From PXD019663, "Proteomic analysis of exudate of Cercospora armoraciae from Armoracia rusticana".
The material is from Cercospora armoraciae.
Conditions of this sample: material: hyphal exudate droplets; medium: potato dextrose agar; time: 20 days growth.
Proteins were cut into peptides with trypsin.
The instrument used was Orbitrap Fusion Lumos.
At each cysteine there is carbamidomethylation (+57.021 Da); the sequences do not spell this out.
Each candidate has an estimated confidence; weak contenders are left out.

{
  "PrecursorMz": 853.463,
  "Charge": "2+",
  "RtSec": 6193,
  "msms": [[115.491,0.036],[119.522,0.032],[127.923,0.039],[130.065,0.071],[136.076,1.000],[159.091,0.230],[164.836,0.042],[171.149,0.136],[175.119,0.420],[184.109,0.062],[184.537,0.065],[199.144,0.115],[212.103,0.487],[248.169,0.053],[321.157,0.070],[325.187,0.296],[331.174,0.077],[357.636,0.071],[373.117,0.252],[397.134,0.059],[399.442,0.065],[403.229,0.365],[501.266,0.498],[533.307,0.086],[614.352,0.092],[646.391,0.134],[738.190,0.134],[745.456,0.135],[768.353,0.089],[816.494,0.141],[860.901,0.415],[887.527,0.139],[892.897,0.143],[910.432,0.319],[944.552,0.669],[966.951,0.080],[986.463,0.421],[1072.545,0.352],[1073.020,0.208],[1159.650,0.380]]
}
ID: VVAGGYSQGAAVITASVR, confident
PTMs: none | Chemical formula: C74H124N22O24 | Calculated monoisotopic mass: 1704.9159 Da | Bonds covered: 9 of 17 | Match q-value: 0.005 | Residues whose order the peaks leave open: A3-Y6, S7-Q8, T14-V17
Fragment assignments: 136.076 -> imm(Y), 171.149 -> a2, 175.119 -> y1, 199.144 -> b2, 533.307 -> y5, 646.391 -> y6, 745.456 -> y7, 816.494 -> y8, 887.527 -> y9, 944.552 -> y10, 1159.650 -> y12